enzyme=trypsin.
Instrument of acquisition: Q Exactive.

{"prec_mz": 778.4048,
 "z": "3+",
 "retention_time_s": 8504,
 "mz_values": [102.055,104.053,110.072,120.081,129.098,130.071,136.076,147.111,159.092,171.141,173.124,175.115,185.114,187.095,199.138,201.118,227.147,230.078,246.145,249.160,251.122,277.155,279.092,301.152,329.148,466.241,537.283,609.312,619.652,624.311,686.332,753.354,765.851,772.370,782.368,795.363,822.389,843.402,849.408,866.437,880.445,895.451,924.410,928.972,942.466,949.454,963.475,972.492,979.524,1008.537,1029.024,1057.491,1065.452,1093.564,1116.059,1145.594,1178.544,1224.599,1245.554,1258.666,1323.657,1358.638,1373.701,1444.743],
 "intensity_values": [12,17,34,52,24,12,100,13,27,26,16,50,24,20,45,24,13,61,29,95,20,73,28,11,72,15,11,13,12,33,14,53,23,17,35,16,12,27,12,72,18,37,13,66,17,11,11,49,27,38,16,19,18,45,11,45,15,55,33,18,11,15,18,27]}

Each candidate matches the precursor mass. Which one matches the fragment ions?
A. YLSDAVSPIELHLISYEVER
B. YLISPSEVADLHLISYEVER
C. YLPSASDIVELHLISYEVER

Answer: B (YLISPSEVADLHLISYEVER).

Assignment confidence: firm, 99%
Interpreted peaks: 102.055 is imm(E), 110.072 is imm(H), 136.076 is imm(Y), 249.160 is a2+, 277.155 is b2+, 782.368 is y6+, 880.445 is y15++, 895.451 is y7+, 928.972 is y16++, 963.475 is y17-H2O++, 972.492 is y17++, 1008.537 is y8+, 1029.024 is y18++, 1145.594 is y9+, 1373.701 is y11+, 1444.743 is y12+